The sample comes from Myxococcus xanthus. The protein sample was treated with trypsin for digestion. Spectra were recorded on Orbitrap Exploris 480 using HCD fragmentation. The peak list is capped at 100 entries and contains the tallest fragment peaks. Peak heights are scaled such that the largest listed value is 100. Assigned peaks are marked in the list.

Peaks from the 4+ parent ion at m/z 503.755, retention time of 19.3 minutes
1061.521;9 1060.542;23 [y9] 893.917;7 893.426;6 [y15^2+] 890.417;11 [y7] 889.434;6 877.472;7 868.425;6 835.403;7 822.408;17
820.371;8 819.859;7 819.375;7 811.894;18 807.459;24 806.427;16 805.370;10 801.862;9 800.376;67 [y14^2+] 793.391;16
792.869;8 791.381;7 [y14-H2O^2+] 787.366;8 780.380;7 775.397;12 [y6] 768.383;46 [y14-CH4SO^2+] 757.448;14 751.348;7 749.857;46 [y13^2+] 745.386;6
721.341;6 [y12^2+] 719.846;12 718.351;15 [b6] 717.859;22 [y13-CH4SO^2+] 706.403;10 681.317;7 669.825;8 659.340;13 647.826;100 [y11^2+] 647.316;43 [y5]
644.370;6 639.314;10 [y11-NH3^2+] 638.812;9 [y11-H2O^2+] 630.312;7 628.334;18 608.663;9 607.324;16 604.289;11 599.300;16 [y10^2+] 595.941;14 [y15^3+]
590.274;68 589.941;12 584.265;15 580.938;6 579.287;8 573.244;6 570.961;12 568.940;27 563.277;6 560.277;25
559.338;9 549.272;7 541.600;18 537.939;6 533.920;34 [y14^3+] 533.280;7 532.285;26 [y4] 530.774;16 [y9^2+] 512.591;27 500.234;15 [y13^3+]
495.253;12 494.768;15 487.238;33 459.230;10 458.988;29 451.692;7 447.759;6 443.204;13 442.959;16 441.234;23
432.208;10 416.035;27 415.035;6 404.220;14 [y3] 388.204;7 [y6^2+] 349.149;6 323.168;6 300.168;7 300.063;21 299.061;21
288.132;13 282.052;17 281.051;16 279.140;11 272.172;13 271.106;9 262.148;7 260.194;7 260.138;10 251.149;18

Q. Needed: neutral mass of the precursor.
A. Neutral mass = 4 × (m/z − 1.00728) = 2010.991 Da.

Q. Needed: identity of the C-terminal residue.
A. Arginine, written R.

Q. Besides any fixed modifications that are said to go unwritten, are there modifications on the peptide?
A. Yes. The peptide carries the following: oxidation on M6.

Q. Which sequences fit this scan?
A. ILWTGM(+15.99)PHGLDKDQTQR
P(correct): 99%
Close rivals: -

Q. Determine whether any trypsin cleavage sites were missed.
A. 1 skipped, after K12.

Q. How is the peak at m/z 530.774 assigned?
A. m/z 530.774 is due to y9^2+, that is, the last 9 residues (GLDKDQTQR), charge 2+.

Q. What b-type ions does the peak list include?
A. b6.

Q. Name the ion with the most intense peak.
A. At m/z 647.826 the ion is y11^2+, which denotes the last 11 residues (PHGLDKDQTQR), charge 2+.